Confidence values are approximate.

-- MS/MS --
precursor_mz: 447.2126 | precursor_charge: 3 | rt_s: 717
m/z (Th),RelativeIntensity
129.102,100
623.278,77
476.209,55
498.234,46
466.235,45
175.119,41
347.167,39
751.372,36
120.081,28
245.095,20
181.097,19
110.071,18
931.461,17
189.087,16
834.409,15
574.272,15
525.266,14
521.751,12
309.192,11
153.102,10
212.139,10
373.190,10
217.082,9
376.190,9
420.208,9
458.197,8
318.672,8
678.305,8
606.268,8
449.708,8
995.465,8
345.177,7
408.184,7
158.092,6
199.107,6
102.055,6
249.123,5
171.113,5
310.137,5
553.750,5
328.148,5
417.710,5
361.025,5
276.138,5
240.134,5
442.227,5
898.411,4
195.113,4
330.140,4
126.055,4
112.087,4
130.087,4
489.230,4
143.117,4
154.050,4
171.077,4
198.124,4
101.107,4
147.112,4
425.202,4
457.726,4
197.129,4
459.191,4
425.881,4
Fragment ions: [(101.107, "a1"), (102.055, "immonium E"), (112.087, "immonium R-NH3"), (120.081, "immonium F"), (158.092, "y1-NH3"), (175.119, "y1"), (189.087, "internal SE-CO"), (198.124, "b2-H2O"), (199.107, "b2-NH3"), (217.082, "internal SE"), (245.095, "internal PM[Oxidation]"), (276.138, "internal M[Oxidation]K"), (328.148, "b3-NH3"), (330.140, "y3-NH3"), (345.177, "b3"), (347.167, "y3"), (373.190, "internal PM[Oxidation]K"), (376.190, "y6 2+"), (417.710, "y7-CH4SO 2+"), (425.202, "b4-NH3"), (425.881, "parent-CH4SO 3+"), (442.227, "b4"), (449.708, "y7 2+"), (458.197, "y4-H2O"), (466.235, "y8-CH4SO 2+"), (476.209, "y4"), (489.230, "y8-H2O 2+"), (498.234, "y8 2+"), (525.266, "b5-CH4SO"), (553.750, "y9-H2O 2+"), (574.272, "y10-CH4SO 2+"), (606.268, "y10 2+"), (623.278, "y5"), (751.372, "y6"), (834.409, "y7-CH4SO"), (898.411, "y7"), (931.461, "y8-CH4SO"), (995.465, "y8")]
Proposed peptides:
1. KSEPM[Oxidation]KFEGDR [0.90]
PTMs: oxidation on M5
Chemical formula: C56H90N16O20S
Theoretical neutral mass: 1338.6238 Da
Error: -5.8 ppm
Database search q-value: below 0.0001
Protein's organism: Mytilus edulis
Observed mass: 1338.616 Da
Residues whose order the peaks leave open: S2-E3, G9-D10

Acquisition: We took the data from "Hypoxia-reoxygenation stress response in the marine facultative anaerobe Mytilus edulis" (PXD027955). The biological material was derived from Mytilus edulis. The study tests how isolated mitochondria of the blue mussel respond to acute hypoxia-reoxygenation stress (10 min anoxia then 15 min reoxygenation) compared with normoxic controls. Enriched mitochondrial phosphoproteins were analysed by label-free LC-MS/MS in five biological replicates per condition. Sample conditions: material: digestive gland mitochondria; extract: phosphoprotein enrichment; treatment: normoxic control. Protease: trypsin. The peptides were measured on Q Exactive.